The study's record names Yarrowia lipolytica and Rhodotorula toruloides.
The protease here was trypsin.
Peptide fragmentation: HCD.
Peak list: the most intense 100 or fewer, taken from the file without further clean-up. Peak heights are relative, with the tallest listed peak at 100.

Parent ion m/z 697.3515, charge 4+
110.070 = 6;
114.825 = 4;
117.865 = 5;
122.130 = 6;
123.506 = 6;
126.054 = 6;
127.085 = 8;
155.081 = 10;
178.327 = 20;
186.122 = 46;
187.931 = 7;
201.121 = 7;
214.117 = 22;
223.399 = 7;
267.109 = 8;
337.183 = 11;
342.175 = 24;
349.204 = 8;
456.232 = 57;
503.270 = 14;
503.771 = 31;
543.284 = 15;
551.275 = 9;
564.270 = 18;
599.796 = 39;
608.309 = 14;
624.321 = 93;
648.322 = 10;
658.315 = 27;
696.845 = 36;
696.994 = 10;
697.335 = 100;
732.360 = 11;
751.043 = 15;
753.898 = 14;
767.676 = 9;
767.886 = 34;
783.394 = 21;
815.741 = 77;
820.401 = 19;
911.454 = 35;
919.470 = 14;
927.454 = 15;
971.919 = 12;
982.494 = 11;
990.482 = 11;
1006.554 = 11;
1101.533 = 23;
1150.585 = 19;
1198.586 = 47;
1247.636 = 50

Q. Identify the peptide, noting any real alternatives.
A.
1. NVQPPPSSAAPTPSHAPPAAPGVN(deam)GHTTK, probability 0.98

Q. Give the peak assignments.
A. 110.07 imm H, 127.09 internal PG-CO, 155.08 internal PG, 186.12 a2, 214.12 b2, 342.18 b3, 349.20 y3, 456.23 y9++, 543.28 y5, 624.32 y13++, 658.32 y6, 751.04 y24+++, 783.39 y25+++, 815.74 y26+++, 820.40 y17++, 911.45 y9, 919.47 y19++, 982.49 y10, 990.48 y21++, 1150.59 y12, 1247.64 y13